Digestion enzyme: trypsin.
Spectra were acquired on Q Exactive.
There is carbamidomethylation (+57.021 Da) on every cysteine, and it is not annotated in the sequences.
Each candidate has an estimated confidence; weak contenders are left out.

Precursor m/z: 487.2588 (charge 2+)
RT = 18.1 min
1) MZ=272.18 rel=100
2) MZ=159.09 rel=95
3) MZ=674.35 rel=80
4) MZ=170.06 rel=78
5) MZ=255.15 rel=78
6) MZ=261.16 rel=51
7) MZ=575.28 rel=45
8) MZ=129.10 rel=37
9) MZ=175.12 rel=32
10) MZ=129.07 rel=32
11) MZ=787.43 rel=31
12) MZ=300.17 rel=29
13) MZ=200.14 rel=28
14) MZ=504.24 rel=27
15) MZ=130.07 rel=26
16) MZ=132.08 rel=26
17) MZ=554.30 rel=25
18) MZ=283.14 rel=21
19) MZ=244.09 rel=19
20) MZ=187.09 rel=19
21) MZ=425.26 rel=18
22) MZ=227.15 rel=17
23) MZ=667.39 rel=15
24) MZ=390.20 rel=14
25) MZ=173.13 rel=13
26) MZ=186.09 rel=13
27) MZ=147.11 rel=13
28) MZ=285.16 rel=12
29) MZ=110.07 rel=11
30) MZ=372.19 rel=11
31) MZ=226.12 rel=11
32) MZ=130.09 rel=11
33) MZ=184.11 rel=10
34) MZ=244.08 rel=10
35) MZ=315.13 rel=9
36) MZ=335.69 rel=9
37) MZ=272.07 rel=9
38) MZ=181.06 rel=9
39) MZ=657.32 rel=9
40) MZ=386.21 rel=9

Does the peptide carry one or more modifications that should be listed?
No, none to report.

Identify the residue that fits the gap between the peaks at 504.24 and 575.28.
The gap comes to 71.04. The residue that fits is alanine (A), residue mass 71.04.

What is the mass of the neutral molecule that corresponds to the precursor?
972.503 Da [(m/z − 1.00728) × 2].

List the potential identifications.
WLVANENK
Assignment confidence: secure, 99%

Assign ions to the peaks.
129.10 y1-H2O; 130.09 y1-NH3; 147.11 y1; 159.09 imm. W; 186.09 int(AN); 244.09 int(NE); 261.16 y2; 272.18 a2; 285.16 int(VAN); 300.17 b2; 315.13 int(ANE); 372.19 y3-H2O; 390.20 y3; 504.24 y4; 575.28 y5; 657.32 y6-NH3; 674.35 y6; 787.43 y7

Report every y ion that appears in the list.
y1, y2, y3, y4, y5, y6 and y7.

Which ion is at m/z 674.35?
m/z 674.35 is y6: the last 6 residues (VANENK), charge 1+.

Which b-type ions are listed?
b2.

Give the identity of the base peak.
The ion a2 gives the peak at m/z 272.18; it corresponds to the first 2 residues (WL), charge 1+, minus CO.